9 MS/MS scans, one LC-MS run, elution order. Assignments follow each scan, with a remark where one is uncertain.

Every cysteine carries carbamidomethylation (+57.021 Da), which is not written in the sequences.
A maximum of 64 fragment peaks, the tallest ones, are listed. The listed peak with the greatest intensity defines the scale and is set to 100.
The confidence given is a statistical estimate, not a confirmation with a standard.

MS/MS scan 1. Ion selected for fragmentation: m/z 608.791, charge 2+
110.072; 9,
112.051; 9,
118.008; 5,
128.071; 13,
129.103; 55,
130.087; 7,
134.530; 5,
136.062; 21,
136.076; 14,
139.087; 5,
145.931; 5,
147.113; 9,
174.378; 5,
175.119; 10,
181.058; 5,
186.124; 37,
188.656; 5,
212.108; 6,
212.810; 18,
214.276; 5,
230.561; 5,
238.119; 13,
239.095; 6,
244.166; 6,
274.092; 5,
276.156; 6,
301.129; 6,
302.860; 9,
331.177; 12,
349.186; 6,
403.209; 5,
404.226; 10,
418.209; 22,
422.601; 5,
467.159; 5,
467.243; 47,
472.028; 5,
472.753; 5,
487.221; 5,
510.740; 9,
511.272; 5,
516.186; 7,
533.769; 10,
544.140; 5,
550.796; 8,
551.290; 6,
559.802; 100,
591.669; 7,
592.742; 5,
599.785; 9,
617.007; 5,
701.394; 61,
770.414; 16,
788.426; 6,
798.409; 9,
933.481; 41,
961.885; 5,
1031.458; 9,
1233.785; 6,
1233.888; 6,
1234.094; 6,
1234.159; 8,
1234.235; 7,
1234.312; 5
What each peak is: 136.076 is imm. Y; 175.119 is y1; 186.124 is b2; 331.177 is b3-H2O; 349.186 is b3; 404.226 is y3; 418.209 is b4-H3PO4; 467.243 is y8-H3PO4++; 516.186 is b4; 559.802 is parent-H3PO4++; 599.785 is parent-H2O++; 701.394 is y6; 770.414 is y7-H3PO4; 933.481 is y8-H3PO4; 1031.458 is y8
First choice: GKYS(+79.97)PTVQTR
Estimated confidence: 99%

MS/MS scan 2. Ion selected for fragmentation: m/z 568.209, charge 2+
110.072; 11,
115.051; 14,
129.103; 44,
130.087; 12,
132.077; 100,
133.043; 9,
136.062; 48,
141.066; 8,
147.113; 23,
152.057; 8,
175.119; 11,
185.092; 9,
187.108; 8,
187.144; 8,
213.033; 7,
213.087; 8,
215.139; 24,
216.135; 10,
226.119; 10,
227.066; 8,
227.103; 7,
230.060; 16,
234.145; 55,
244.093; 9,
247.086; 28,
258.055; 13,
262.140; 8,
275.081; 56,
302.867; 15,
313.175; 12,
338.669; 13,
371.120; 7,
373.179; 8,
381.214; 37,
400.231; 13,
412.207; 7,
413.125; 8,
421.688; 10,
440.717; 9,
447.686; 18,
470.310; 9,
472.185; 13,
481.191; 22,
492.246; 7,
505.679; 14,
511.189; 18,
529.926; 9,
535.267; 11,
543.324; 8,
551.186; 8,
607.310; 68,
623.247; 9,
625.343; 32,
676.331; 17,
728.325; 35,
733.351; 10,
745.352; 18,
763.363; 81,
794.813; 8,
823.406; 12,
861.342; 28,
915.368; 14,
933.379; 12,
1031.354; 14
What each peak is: 129.103 is y1-H2O; 130.087 is y1-NH3; 133.043 is imm. C(cam); 147.113 is y1; 216.135 is y2-H2O; 234.145 is y2; 247.086 is a2; 258.055 is b2-NH3; 275.081 is b2; 338.669 is y6-H3PO4++; 381.214 is y3; 492.246 is y4-H2O; 511.189 is y8++; 607.310 is y5; 676.331 is y6-H3PO4; 763.363 is y7-H3PO4; 861.342 is y7
First choice: NCSS(+79.97)PEFSK
Estimated confidence: 98%

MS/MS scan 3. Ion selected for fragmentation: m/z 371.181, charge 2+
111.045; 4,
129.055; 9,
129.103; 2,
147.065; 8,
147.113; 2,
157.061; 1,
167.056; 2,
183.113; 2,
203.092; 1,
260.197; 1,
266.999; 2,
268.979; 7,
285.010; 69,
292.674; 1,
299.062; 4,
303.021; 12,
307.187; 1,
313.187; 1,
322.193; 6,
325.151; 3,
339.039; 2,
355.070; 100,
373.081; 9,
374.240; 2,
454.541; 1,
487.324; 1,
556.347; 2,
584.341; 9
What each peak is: 129.103 is y1-H2O; 147.113 is y1; 157.061 is b2-H3PO4; 260.197 is y2; 322.193 is parent-H3PO4++; 487.324 is y5; 556.347 is y6-H3PO4
First choice: SS(+79.97)GGLLK
Estimated confidence: 50%
Other possibilities: S(+79.97)SGGLLK (confidence 40%)

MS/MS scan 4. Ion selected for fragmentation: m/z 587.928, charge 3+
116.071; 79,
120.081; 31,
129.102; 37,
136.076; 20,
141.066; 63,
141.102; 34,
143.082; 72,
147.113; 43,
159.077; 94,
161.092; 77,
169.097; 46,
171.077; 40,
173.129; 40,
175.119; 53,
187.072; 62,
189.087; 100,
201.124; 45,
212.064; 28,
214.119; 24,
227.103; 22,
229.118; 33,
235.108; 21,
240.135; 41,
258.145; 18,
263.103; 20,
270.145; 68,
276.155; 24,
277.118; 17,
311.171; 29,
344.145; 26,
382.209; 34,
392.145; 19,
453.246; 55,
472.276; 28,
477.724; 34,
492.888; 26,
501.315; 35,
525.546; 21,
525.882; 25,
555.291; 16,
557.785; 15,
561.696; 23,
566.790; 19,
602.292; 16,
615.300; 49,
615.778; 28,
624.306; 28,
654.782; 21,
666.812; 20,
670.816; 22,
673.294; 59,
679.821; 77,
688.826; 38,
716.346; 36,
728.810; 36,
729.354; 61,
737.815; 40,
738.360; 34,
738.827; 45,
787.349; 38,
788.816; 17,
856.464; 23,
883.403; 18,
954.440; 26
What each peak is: 120.081 is imm. F; 161.092 is a2; 171.077 is b2-H2O; 175.119 is y1; 189.087 is b2; 270.145 is b3-H2O; 344.145 is internal VED; 392.145 is internal EDF; 477.724 is y8++; 501.315 is y4; 566.790 is y10-H3PO4++; 615.778 is y10++; 624.306 is y11-H3PO4++; 673.294 is y11++; 688.826 is y12-H3PO4++; 728.810 is y12-H2O++; 737.815 is y12++; 738.360 is y13-H3PO4++; 787.349 is y13++; 856.464 is y8-H3PO4; 883.403 is y7; 954.440 is y8
First choice: STVEDFEANTS(+79.97)PTKR
Estimated confidence: 90%
Other possibilities: STVEDFEANT(+79.97)SPTKR (confidence 5%)

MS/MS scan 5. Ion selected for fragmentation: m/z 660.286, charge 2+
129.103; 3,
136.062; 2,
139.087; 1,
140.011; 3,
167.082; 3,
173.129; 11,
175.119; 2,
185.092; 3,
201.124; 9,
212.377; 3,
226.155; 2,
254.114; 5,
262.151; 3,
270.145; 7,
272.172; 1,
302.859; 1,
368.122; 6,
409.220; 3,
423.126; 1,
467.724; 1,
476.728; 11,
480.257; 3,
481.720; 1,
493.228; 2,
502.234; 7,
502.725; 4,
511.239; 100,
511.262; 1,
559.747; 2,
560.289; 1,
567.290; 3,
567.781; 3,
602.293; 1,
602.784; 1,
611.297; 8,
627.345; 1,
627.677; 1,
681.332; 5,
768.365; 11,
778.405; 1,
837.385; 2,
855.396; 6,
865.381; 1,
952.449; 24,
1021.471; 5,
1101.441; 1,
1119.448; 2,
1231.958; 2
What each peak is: 167.082 is internal PS-H2O; 173.129 is a2; 175.119 is y1; 185.092 is internal PS; 201.124 is b2; 262.151 is y2; 270.145 is b3-H3PO4; 368.122 is b3; 409.220 is y3; 467.724 is y9-H2O++; 476.728 is y9++; 480.257 is y4; 511.239 is y10-H3PO4++; 567.290 is y5; 567.781 is y11-H3PO4++; 611.297 is parent-H3PO4++; 681.332 is y6; 768.365 is y7; 837.385 is y8-H2O; 855.396 is y8; 952.449 is y9; 1021.471 is y10-H3PO4; 1101.441 is y10-H2O; 1119.448 is y10
First choice: SLS(+79.97)PSSNSAFSR
Estimated confidence: 99%

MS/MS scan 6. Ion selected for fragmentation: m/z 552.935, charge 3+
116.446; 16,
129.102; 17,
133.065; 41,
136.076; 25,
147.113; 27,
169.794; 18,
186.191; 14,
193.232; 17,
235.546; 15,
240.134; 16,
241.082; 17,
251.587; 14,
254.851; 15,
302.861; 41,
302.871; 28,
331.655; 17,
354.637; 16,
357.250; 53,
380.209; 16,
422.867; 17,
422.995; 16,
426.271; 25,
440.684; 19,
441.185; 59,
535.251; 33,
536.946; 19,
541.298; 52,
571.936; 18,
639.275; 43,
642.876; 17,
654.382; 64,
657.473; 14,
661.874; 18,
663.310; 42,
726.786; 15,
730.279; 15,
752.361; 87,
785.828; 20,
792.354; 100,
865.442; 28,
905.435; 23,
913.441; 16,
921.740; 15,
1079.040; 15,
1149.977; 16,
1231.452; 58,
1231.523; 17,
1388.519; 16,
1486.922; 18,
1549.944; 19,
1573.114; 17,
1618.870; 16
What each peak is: 129.102 is y1-H2O; 136.076 is imm. Y; 147.113 is y1; 240.134 is b2-NH3; 357.250 is y3; 426.271 is y4-H3PO4; 535.251 is b4; 541.298 is y5-H3PO4; 639.275 is y5; 654.382 is y6-H3PO4; 663.310 is b5; 752.361 is y6; 792.354 is b6; 865.442 is y7; 905.435 is b7
First choice: KQDYQEILDS(+79.97)PIK
Estimated confidence: 99%

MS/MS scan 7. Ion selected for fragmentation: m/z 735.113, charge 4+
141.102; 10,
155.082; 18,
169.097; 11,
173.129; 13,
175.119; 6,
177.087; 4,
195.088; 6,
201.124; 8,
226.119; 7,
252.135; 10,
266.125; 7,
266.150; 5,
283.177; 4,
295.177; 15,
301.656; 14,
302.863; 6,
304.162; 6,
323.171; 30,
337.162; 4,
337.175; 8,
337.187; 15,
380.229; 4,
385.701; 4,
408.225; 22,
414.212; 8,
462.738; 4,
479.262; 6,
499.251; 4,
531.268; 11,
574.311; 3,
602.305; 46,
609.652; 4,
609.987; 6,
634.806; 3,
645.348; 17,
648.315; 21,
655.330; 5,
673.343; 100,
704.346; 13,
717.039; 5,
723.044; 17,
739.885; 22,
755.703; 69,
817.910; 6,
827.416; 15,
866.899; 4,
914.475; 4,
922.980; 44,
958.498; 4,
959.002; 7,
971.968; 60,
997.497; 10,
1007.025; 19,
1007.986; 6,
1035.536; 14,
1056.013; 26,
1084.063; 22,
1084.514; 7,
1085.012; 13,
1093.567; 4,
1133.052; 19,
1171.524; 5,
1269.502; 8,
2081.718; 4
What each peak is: 141.102 is internal AP-CO; 155.082 is internal PG; 169.097 is internal AP; 173.129 is internal LS-CO; 175.119 is y1; 195.088 is b2; 201.124 is internal LS; 226.119 is internal PQ; 252.135 is internal PGP; 266.125 is b3; 266.150 is internal APP; 301.656 is b7++; 304.162 is y2; 323.171 is internal PPQ; 337.175 is b8++; 337.187 is internal APPA; 385.701 is b9++; 408.225 is internal PPAAA; 414.212 is b10++; 462.738 is b11++; 499.251 is y8++; 531.268 is b6; 574.311 is a7; 602.305 is b7; 645.348 is a8; 648.315 is y16+++; 655.330 is b8-H2O; 673.343 is b8; 704.346 is y18+++; 739.885 is y12++; 755.703 is y20+++; 817.910 is y14-H3PO4++; 827.416 is b10; 866.899 is y14++; 922.980 is y16-H3PO4++; 958.498 is y17-H3PO4++; 959.002 is y17-H3PO4++ isotope; 971.968 is y16++; 997.497 is y8; 1007.025 is y18-H3PO4++; 1035.536 is y19-H3PO4++; 1056.013 is y18++; 1084.063 is y20-H3PO4++; 1084.514 is y19++; 1085.012 is y19++ isotope; 1133.052 is y20++
First choice: GHAPPAAAPGPAPLSS(+79.97)PVREPPQLEEER
Estimated confidence: 80%
Other possibilities: GHAPPAAAPGPAPLS(+79.97)SPVREPPQLEEER (confidence 20%)

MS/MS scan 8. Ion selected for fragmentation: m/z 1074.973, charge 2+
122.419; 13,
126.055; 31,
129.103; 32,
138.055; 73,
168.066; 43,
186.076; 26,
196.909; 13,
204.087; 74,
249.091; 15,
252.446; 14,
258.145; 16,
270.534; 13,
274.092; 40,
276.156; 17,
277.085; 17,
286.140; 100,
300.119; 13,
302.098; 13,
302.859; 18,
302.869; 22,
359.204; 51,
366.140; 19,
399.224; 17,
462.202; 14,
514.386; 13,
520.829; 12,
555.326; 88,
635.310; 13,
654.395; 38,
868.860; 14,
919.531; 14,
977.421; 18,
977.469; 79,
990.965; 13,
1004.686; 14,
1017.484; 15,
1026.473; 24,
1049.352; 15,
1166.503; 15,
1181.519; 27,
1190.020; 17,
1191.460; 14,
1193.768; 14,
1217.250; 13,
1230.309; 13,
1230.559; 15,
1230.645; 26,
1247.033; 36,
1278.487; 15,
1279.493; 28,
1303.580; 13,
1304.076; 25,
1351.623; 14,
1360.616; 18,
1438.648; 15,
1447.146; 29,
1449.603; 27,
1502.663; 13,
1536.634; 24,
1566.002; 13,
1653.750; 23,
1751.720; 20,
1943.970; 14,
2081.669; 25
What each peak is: 129.103 is y1-H2O; 258.145 is a3; 286.140 is b3; 399.224 is b4; 462.202 is y4-H3PO4; 1191.460 is y10; 1278.487 is y11
First choice: GDIISQSGLSNSTESLDS(+79.97)MK
Estimated confidence: 70%
Other possibilities: GDIISQSGLSNSTES(+79.97)LDSMK (confidence 15%)

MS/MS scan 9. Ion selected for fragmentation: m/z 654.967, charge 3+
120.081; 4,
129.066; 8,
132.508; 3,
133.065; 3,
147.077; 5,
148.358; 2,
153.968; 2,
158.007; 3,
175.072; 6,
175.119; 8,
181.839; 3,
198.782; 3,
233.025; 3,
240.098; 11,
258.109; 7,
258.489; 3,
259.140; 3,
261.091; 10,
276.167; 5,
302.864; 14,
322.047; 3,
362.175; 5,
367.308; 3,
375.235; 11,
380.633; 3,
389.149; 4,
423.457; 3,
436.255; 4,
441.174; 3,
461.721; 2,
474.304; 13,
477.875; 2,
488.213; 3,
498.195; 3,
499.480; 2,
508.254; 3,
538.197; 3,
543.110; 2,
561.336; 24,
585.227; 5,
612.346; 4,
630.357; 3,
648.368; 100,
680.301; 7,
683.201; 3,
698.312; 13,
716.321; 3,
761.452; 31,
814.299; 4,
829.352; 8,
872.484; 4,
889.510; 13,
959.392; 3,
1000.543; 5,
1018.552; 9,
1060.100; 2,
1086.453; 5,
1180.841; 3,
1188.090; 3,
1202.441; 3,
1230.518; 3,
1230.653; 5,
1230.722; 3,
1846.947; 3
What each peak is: 147.077 is a2; 175.072 is b2; 175.119 is y1; 240.098 is internal EQ-H2O; 258.109 is internal EQ; 259.140 is y2-NH3; 261.091 is internal ME; 276.167 is y2; 375.235 is y3; 389.149 is internal MEQ; 436.255 is y8-H2O++; 474.304 is y4; 561.336 is y5; 630.357 is y6-H2O; 648.368 is y6; 683.201 is b7-H2O; 716.321 is b8-H3PO4; 761.452 is y7; 814.299 is b8; 872.484 is y8-NH3; 889.510 is y8; 1000.543 is y9-H2O; 1018.552 is y9; 1202.441 is b11
First choice: SSSS(+79.97)QGSLMEQISSVVTR
Estimated confidence: 40%
Other possibilities: SSSSQGS(+79.97)LMEQISSVVTR (confidence 30%); SSS(+79.97)SQGSLMEQISSVVTR (confidence 25%)

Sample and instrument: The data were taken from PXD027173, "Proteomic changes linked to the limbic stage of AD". Organism(s): Homo sapiens. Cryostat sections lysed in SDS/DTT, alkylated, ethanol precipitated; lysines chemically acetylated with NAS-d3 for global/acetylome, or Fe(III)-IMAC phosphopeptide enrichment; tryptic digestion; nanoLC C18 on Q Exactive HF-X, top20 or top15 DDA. Conditions of this sample: material: brain tissue, entorhinal cortex; clinical group: Alzheimer's disease (Braak stage III-IV); extract: Fe(III)-IMAC phosphopeptide enrichment. Protease for the digest: trypsin. Fragmentation | HCD.